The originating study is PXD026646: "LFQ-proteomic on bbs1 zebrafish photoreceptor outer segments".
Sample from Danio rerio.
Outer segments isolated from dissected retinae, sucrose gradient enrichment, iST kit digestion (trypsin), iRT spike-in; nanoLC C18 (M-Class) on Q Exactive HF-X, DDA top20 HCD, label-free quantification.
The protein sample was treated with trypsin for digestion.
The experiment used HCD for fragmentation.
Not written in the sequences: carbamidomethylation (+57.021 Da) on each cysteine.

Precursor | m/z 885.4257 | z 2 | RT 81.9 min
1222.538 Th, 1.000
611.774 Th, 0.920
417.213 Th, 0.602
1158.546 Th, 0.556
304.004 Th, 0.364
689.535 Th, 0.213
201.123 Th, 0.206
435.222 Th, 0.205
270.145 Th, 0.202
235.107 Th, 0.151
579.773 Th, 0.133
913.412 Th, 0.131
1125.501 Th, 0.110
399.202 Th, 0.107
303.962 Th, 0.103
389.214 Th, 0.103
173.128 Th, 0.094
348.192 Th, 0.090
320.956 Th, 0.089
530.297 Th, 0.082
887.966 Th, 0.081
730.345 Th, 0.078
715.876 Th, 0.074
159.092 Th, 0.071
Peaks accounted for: 913.41 = y(7) | 1125.50 = y(9) | 1222.54 = y(10) | 611.77 = y(10)++ | 201.12 = b(2) | 435.22 = b(4) | 1158.55 = y(10)-CH4SO | 579.77 = y(10)-CH4SO++ | 270.15 = b(3)-H2O | 417.21 = b(4)-H2O | 530.30 = b(5)-H2O | 173.13 = a(2) | 235.11 = internal SF | 348.19 = internal ISF
Candidate: SISFIPPDGEYELM(+15.99)R
Estimated probability: 90%
Explained intensity: 78%
Bond coverage: 5 of 14
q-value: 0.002